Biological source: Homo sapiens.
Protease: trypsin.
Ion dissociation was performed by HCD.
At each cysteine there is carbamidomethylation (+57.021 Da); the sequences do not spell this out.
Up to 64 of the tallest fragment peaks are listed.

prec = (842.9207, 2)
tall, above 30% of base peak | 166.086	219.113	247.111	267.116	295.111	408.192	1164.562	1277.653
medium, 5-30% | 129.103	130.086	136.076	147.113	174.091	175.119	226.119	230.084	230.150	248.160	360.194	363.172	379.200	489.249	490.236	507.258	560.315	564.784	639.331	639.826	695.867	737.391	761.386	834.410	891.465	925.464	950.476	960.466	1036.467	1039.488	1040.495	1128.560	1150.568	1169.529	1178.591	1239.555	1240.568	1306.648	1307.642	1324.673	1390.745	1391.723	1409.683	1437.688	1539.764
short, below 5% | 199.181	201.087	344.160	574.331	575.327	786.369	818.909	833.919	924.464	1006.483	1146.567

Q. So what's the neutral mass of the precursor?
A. Neutral mass = 2 × (m/z − 1.00728) = 1683.827 Da.

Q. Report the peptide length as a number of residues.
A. Peptide length = 14 residues.

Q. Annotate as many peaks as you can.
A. y1-H2O at 129.103, y1-NH3 at 130.086, Y immonium at 136.076, y1 at 147.113, y2-H2O at 230.150, y2 at 248.160, a2 at 267.116, b2 at 295.111, y3 at 379.200, b3 at 408.192, y4-H2O at 489.249, y4-NH3 at 490.236, y4 at 507.258, y11^2 at 639.331, y12^2 at 695.867, y13^2 at 761.386, prec-H2O^2 at 833.919, prec-NH3^2 at 834.410, y7 at 891.465, b8 at 950.476, y8 at 1006.483, y10-H2O at 1146.567, y10 at 1164.562, b10 at 1178.591, y11 at 1277.653, b11 at 1306.648, b11 isotope at 1307.642, y12 at 1390.745, a12 at 1409.683, b12 at 1437.688

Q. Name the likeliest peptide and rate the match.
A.
#1 YMILGTDRVEQMTK (almost certain)

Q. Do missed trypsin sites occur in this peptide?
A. 1, C-terminal to R8.

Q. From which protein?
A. Trafficking kinesin-binding protein 2 (TRAK2, O60296), residues 94 to 107.

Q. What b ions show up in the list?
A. b2, b3, b8, b10, b11 and b12.